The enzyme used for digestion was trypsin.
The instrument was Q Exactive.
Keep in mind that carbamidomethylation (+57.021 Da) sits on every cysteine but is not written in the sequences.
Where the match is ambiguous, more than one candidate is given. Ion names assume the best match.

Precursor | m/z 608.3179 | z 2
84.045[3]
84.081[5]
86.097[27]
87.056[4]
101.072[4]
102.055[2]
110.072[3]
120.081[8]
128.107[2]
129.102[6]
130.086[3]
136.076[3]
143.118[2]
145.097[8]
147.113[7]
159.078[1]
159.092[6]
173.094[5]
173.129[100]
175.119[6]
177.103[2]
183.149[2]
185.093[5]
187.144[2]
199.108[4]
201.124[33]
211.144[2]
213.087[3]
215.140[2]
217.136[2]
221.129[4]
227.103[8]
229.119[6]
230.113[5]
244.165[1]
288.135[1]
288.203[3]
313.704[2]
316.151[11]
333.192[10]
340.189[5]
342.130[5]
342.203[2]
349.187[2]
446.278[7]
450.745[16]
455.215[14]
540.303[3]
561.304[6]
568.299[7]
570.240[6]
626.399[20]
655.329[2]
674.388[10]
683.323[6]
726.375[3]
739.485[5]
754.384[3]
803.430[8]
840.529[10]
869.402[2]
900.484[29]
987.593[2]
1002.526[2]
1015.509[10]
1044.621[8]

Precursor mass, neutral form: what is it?
Mass (neutral) 1214.621 Da, computed as (m/z − 1.00728) × 2.

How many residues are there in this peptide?
Number of residues: 10.

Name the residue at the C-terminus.
Lysine, written K.

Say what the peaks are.
mz,ion
147.113,y1 +K
333.192,y2 +W
446.278,y3 +L
561.304,y4 +D
674.388,y5 +L
803.430,y6 +E
900.484,y7 +P
450.745,y7^2
1015.509,y8 +D
201.124,b2 +SL
316.151,b3 +D
655.329,b6 +PEL
129.102,y1-H2O
130.086,y1-NH3
173.129,a2
185.093,int. DP-CO
199.108,int. PE-CO
213.087,int. DP
227.103,int. PE
229.119,int. LD
340.189,int. PEL
342.130,int. DPE
342.203,int. LDL
455.215,int. LDPE
568.299,int. PELDL
84.045,imm(E-H2O)
84.081,imm(K-NH3)
86.097,imm(L/I)
102.055,imm(E)
159.092,imm(W)

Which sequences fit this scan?
SLDPELDLWK (confidence 99%)

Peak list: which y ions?
y1, y2, y3, y4, y5, y6, y7 and y8.

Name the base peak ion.
Peak m/z 173.129 -> a2: the first 2 residues (SL), charge 1+, minus CO.